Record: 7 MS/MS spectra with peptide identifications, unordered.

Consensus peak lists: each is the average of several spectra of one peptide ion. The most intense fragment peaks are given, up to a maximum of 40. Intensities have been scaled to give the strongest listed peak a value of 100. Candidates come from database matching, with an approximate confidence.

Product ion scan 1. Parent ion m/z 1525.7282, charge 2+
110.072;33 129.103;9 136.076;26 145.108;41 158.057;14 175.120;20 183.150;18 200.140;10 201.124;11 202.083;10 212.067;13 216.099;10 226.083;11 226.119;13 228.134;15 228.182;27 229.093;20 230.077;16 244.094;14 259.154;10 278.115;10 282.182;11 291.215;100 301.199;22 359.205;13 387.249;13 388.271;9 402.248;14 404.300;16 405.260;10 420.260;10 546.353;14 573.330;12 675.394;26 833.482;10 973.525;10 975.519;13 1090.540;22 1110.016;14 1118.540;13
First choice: [iTRAQ4plex]-K[iTRAQ4plex]EEWNDNTNEDWK[iTRAQ4plex]NPIAAEEW, fairly high, 90%
What each peak is:
145.108: intact tag
546.353: b2
675.394: b3
975.519: b5
1090.540: b6
1110.016: b14-17^2
1118.540: b14^2

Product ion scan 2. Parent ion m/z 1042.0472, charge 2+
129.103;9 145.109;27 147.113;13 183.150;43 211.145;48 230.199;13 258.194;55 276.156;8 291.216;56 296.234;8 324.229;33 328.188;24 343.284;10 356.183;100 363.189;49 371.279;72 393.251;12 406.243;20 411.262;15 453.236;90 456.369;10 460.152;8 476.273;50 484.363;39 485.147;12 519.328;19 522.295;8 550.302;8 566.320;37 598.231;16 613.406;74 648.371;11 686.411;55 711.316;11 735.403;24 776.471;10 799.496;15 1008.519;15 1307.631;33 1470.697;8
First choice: [iTRAQ4plex]-LIIEYPSDC[Carbamidomethyl]ISEIDK[iTRAQ4plex], high, 99%
What each peak is:
145.109: intact tag
230.199: a1
258.194: b1
291.216: y1
343.284: a2
371.279: b2
406.243: y2
456.369: a3
460.152: internal PSDC[Carbamidomethyl]
484.363: b3
519.328: y3
613.406: b4
648.371: y4
735.403: y5
776.471: b5
1008.519: y7
1307.631: y10
1470.697: y11

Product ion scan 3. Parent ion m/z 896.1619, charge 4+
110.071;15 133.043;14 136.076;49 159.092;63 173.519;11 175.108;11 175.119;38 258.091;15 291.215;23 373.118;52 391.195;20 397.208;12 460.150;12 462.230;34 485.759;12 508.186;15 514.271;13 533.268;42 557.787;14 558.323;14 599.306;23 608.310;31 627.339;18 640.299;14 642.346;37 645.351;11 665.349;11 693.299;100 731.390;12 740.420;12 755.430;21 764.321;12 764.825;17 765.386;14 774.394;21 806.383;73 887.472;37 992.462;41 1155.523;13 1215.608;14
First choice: [iTRAQ4plex]-HLYSLETGSTINSLC[Carbamidomethyl]FSPC[Carbamidomethyl]DYWLC[Carbamidomethyl]AATDR, fairly high, 90%
What each peak is:
110.071: imm. H
133.043: imm. C(cam)
136.076: imm. Y
159.092: imm. W
175.119: y1
258.091: internal PC[Carbamidomethyl]
373.118: internal PC[Carbamidomethyl]D
391.195: y3
460.150: internal SPC[Carbamidomethyl]D
462.230: y4
485.759: b7-18^2
514.271: b8-18^2
533.268: y5
557.787: b9-18^2
608.310: b10-18^2
627.339: b4-18
645.351: b4
693.299: y6
740.420: b5-18
764.321: y12^2
764.825: y12^2+i
765.386: b13-18^2
774.394: b13^2
806.383: y7
887.472: b6
992.462: y8
1155.523: y9
1215.608: b10-18

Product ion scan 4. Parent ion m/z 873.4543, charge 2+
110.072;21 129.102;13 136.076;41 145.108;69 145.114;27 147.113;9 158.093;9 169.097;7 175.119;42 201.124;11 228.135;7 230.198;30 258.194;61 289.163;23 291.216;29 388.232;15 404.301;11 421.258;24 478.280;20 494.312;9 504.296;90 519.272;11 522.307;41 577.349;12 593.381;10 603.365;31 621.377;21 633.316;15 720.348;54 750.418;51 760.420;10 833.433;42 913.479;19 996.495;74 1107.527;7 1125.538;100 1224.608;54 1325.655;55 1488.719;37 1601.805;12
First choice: [iTRAQ4plex]-LYTVEYLSNMVGGR, high, 99%
What each peak is:
136.076: imm. Y
145.108: intact tag
158.093: y1-17
175.119: y1
201.124: internal TV
230.198: a1
258.194: b1
289.163: y3
388.232: y4
421.258: b2
494.312: a3
504.296: b3-18
519.272: y5
522.307: b3
593.381: a4
603.365: b4-18
621.377: b4
633.316: y6
720.348: y7
750.418: b5
833.433: y8
913.479: b6
996.495: y9
1107.527: y10-18
1125.538: y10
1224.608: y11
1325.655: y12
1488.719: y13

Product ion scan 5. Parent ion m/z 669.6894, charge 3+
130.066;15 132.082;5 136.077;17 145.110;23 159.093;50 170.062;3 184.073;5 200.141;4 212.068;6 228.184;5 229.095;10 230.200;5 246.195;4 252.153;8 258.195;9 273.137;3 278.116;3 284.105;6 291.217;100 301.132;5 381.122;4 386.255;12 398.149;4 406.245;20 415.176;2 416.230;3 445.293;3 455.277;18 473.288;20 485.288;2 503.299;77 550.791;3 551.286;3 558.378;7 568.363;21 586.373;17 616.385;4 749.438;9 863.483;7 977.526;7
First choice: [iTRAQ4plex]-LQSLYNNWNNIPDK[iTRAQ4plex], high, 99%
What each peak is:
136.077: imm. Y
145.110: intact tag
159.093: imm. W
229.095: internal NN
230.200: a1
252.153: y3^2
258.195: b1
273.137: internal NW-28
278.116: internal YN
291.217: y1
301.132: internal NW
386.255: b2
406.245: y2
415.176: internal NNW
445.293: a3
455.277: b3-18
473.288: b3
485.288: y3-18
503.299: y3
558.378: a4
568.363: b4-18
586.373: b4
616.385: y4
749.438: b5
863.483: b6
977.526: b7

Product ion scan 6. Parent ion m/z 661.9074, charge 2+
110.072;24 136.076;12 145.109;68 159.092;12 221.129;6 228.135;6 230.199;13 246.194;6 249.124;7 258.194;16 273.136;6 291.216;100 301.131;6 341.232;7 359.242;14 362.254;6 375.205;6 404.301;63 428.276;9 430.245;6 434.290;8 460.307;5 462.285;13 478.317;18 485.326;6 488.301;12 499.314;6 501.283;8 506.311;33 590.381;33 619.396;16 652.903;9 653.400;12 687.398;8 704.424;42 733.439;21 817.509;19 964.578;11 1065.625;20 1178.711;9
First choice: [iTRAQ4plex]-ITFINWLK[iTRAQ4plex], high, 99%
What each peak is:
145.109: intact tag
159.092: imm. W
221.129: internal TF-28
228.135: internal IN
230.199: a1
249.124: internal TF
258.194: b1
273.136: internal NW-28
291.216: y1
301.131: internal NW
341.232: b2-18
359.242: b2
375.205: internal FIN
404.301: y2
478.317: a3
488.301: b3-18
506.311: b3
590.381: y3
619.396: b4
652.903: prec-18^2
653.400: prec-17^2
687.398: y4-17
704.424: y4
733.439: b5
817.509: y5
964.578: y6
1065.625: y7

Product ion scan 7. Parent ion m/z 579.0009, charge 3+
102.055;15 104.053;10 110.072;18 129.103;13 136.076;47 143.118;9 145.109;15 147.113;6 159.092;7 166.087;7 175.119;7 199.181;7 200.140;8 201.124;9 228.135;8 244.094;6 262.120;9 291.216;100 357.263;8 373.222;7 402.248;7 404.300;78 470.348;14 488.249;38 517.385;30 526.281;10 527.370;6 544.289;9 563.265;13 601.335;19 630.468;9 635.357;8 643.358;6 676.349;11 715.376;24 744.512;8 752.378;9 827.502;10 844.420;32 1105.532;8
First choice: [iTRAQ4plex]-LDDINEFNLLLK[iTRAQ4plex], high, 99%
What each peak is:
102.055: imm. E
145.109: intact tag
200.140: internal IN-28
228.135: internal IN
244.094: internal NE
262.120: internal FN
291.216: y1
373.222: b2
404.300: y2
488.249: b3
517.385: y3
601.335: b4
630.468: y4
715.376: b5
744.512: y5
844.420: b6
1105.532: b8

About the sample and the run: The sample was taken from Plasmodium falciparum. Tandem mass spectra were obtained by HCD.